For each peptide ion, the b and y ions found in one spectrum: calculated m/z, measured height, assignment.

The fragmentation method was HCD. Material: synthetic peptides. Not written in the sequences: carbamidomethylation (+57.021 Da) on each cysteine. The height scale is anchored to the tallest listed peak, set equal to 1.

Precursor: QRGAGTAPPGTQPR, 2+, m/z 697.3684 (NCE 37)
175.119,0.34 <y1>; 272.172,0.41 <y2>; 285.167,0.25 <b2>; 642.332,0.84 <b7>; 655.352,0.28 <y6>
752.405,1.00 <y7>; 823.442,0.47 <y8>; 1109.570,0.78 <y12>; 1122.565,0.24 <b12>

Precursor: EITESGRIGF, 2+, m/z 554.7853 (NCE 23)
166.086,0.17 <y1>; 223.108,0.20 <y2>; 243.134,0.31 <b2>; 336.192,0.05 <y3>; 344.182,0.07 <b3>
383.198,0.03 <y7++>; 433.722,0.48 <y8++>; 443.735,0.01 <b8++>; 472.246,0.04 <b9++>; 473.224,0.05 <b4>
490.264,0.03 <y9++>; 492.293,0.04 <y4>; 549.314,0.37 <y5>; 560.256,0.03 <b5>; 636.346,0.80 <y6>
765.389,0.37 <y7>; 773.379,0.04 <b7>; 866.437,1.00 <y8>; 886.463,0.06 <b8>; 943.484,0.04 <b9>

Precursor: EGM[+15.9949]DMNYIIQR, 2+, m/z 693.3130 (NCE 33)
175.119,0.45 <y1>; 187.071,0.05 <b2>; 303.178,0.65 <y2>; 334.107,0.09 <b3>; 416.262,0.97 <y3>
449.134,0.05 <b4>; 529.346,0.66 <y4>; 580.174,0.02 <b5>; 692.409,0.72 <y5>; 806.452,1.00 <y6>
857.280,0.03 <b7>; 937.492,0.36 <y7>; 1052.519,0.48 <y8>; 1083.448,0.02 <b9>

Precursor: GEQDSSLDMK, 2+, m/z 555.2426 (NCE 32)
147.113,0.44 <y1>; 187.071,0.83 <b2>; 278.153,1.00 <y2>; 297.152,0.01 <y5++>; 315.130,0.13 <b3>
340.668,0.04 <y6++>; 393.180,0.55 <y3>; 398.181,0.01 <y7++>; 430.157,0.05 <b4>; 462.211,0.12 <y8++>
506.264,0.24 <y4>; 517.189,0.02 <b5>; 593.296,0.37 <y5>; 604.221,0.01 <b6>; 680.328,0.64 <y6>
795.355,0.94 <y7>; 923.414,0.42 <y8>

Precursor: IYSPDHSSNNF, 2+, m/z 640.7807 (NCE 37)
166.086,0.71 <y1>; 277.155,1.00 <b2>; 280.129,0.18 <y2>; 364.187,0.17 <b3>; 558.241,0.09 <b10++>
705.295,0.57 <y6>; 713.325,0.16 <b6>; 800.357,0.11 <b7>; 820.322,0.15 <y7>; 917.375,0.44 <y8>
1001.432,0.17 <b9>; 1004.407,0.63 <y9>; 1115.475,0.08 <b10>; 1167.470,0.16 <y10>

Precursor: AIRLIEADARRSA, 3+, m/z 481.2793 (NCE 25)
185.128,0.01 <b2>; 245.148,0.03 <y4++>; 280.667,1.00 <y5++>; 333.188,0.01 <y3>; 338.180,0.01 <y6++>
341.230,0.01 <b3>; 348.724,0.01 <b6++>; 373.699,0.11 <y7++>; 438.220,0.01 <y8++>; 441.756,0.01 <b8++>
454.314,0.01 <b4>; 494.762,0.01 <y9++>; 551.304,0.02 <y10++>; 567.398,0.01 <b5>; 696.440,0.04 <b6>
882.504,0.21 <b8>

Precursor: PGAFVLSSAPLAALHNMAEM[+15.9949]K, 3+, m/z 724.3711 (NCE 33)
147.113,0.16 <y1>; 155.081,0.46 <b2>; 226.119,1.00 <b3>; 294.148,0.23 <y2>; 373.187,0.93 <b4>
423.191,0.05 <y3>; 438.689,0.11 <y7++>; 472.255,0.53 <b5>; 494.228,0.09 <y4>; 495.231,0.04 <y8++>
530.749,0.03 <y9++>; 566.268,0.07 <y10++>; 585.340,0.24 <b6>; 625.268,0.05 <y5>; 671.336,0.59 <y12++>
706.855,0.16 <y13++>; 739.311,0.15 <y6>; 750.371,0.14 <y14++>; 759.404,0.05 <b8>; 773.922,0.03 <b16++>
793.887,0.36 <y15++>; 830.441,0.12 <b9>; 839.443,0.03 <b17++>; 850.429,0.33 <y16++>; 876.370,0.28 <y7>
899.963,0.09 <y17++>; 927.493,0.03 <b10>; 973.497,0.07 <y18++>; 989.454,0.12 <y8>; 1009.016,0.04 <y19++>
1037.527,0.03 <y20++>; 1060.491,0.16 <y9>; 1131.529,0.10 <y10>; 1244.613,0.06 <y11>; 1341.665,0.32 <y12>
1412.703,0.03 <y13>; 1586.766,0.04 <y15>

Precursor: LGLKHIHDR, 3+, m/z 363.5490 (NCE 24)
171.113,0.05 <b2>; 175.119,0.12 <y1>; 214.106,0.10 <y3++>; 270.648,0.08 <y4++>; 290.146,0.06 <y2>
339.178,0.13 <y5++>; 403.225,0.13 <y6++>; 427.205,0.20 <y3>; 459.767,0.12 <y7++>; 488.278,1.00 <y8++>
540.289,0.12 <y4>; 677.348,0.19 <y5>

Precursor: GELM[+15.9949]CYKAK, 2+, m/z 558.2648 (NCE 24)
147.113,0.15 <y1>; 187.071,0.19 <b2>; 218.150,0.18 <y2>; 300.155,0.12 <b3>; 346.245,0.08 <y3>
408.691,0.09 <y6++>; 447.191,0.08 <b4>; 465.233,1.00 <y7++>; 485.212,0.04 <b8++>; 509.308,0.08 <y4>
529.754,0.10 <y8++>; 607.221,0.03 <b5>; 669.339,0.24 <y5>; 770.285,0.07 <b6>; 816.374,0.28 <y6>
898.380,0.05 <b7>; 929.458,0.19 <y7>; 969.417,0.15 <b8>

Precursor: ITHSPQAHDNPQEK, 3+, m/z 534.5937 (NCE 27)
147.113,0.13 <y1>; 215.139,0.11 <b2>; 352.198,0.19 <b3>; 434.201,0.18 <y7++>; 439.230,0.15 <b4>
494.236,0.25 <b9++>; 582.276,0.52 <y10++>; 625.792,1.00 <y11++>; 694.321,0.99 <y12++>; 730.337,0.13 <y6>
744.845,0.25 <y13++>; 1163.544,0.15 <y10>

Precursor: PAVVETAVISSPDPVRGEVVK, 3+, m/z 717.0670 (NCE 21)
147.113,0.22 <y1>; 169.097,0.91 <b2>; 246.181,0.10 <y2>; 268.166,0.82 <b3>; 367.234,0.46 <b4>
442.272,0.31 <y8++>; 496.277,0.27 <b5>; 591.828,0.13 <y11++>; 597.324,0.15 <b6>; 635.344,0.42 <y12++>
668.361,0.34 <b7>; 691.886,0.46 <y13++>; 741.420,0.66 <y14++>; 767.430,0.14 <b8>; 776.938,0.44 <y15++>
827.462,0.92 <y16++>; 891.983,0.64 <y17++>; 941.518,1.00 <y18++>; 1026.570,0.14 <y20++>

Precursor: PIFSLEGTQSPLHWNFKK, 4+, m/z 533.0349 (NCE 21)
147.113,0.06 <y1>; 211.144,0.14 <b2>; 357.203,0.01 <y8+++>; 358.213,0.08 <b3>; 361.703,0.01 <y5++>
386.214,0.03 <y9+++>; 428.900,0.09 <y10+++>; 430.232,0.02 <y6++>; 445.245,0.33 <b4>; 462.582,0.16 <y11+++>
481.589,0.27 <y12+++>; 524.604,0.04 <y13+++>; 535.301,0.30 <y8++>; 536.319,0.08 <y4>; 558.329,0.38 <b5>
562.298,0.02 <y14+++>; 578.817,0.84 <y9++>; 642.846,0.72 <y10++>; 661.676,0.02 <b17+++>; 687.371,0.22 <b6>
693.370,0.21 <y11++>; 704.367,0.02 <b13++>; 721.881,1.00 <y12++>; 744.393,0.13 <b7>; 786.402,0.17 <y13++>
845.440,0.02 <b8>

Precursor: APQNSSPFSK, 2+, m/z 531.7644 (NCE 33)
147.113,0.06 <y1>; 169.097,0.13 <b2>; 234.145,0.15 <y2>; 297.156,0.02 <b3>; 381.213,0.03 <y3>
383.690,0.01 <y7++>; 411.199,0.03 <b4>; 447.719,0.03 <y8++>; 478.266,0.26 <y4>; 496.246,1.00 <y9++>
498.231,0.02 <b5>; 565.298,0.08 <y5>; 585.263,0.02 <b6>; 652.330,0.12 <y6>; 682.315,0.01 <b7>
766.373,0.29 <y7>; 829.384,0.01 <b8>; 894.432,0.16 <y8>; 916.416,0.01 <b9>; 991.484,0.02 <y9>

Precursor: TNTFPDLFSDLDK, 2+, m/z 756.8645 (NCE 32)
147.113,0.03 <y1>; 216.098,0.48 <b2>; 262.140,0.05 <y2>; 317.146,0.34 <b3>; 375.224,0.06 <y3>
464.214,0.02 <b4>; 490.251,0.06 <y4>; 525.261,0.14 <y9++>; 577.283,0.16 <y5>; 598.795,0.03 <y10++>
676.294,0.02 <b6>; 706.341,0.01 <y12++>; 724.351,0.13 <y6>; 789.378,0.01 <b7>; 837.435,0.15 <y7>
952.462,0.08 <y8>; 1049.515,1.00 <y9>; 1196.583,0.14 <y10>; 1297.631,0.10 <y11>